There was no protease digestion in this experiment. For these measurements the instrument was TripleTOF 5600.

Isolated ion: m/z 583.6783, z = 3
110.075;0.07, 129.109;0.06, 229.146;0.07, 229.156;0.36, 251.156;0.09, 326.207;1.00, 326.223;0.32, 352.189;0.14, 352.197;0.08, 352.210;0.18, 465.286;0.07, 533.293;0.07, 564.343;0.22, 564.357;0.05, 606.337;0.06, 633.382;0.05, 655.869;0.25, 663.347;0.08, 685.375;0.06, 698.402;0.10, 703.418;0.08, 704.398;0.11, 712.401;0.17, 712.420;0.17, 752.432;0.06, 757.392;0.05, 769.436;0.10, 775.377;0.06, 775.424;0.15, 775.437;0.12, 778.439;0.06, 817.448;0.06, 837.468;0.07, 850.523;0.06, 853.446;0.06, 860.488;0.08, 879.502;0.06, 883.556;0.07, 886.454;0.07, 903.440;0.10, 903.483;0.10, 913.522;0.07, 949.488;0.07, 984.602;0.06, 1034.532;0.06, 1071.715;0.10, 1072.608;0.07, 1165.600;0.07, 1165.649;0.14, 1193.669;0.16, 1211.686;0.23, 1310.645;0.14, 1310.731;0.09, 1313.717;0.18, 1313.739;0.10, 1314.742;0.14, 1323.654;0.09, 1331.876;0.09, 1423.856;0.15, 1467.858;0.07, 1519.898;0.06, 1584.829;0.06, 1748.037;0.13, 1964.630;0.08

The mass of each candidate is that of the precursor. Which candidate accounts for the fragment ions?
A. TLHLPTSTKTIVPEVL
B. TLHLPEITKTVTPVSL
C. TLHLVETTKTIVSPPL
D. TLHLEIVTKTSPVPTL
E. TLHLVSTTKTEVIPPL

TLHLVSTTKTEVIPPL (E).

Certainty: 0.99
Peak annotations: 326.207 = y3, 229.156 = y2, 655.869 = b12^2+, 1211.686 = b11, 712.420 = b13^2+, 1193.669 = b11-18, 1310.731 = b12, 352.197 = b3, 703.418 = b13-18^2+, 533.293 = b10-17^2+, 465.286 = b4, 879.502 = y8-17, 752.432 = b7, 606.337 = b11^2+, 564.357 = b5, 633.382 = b6-18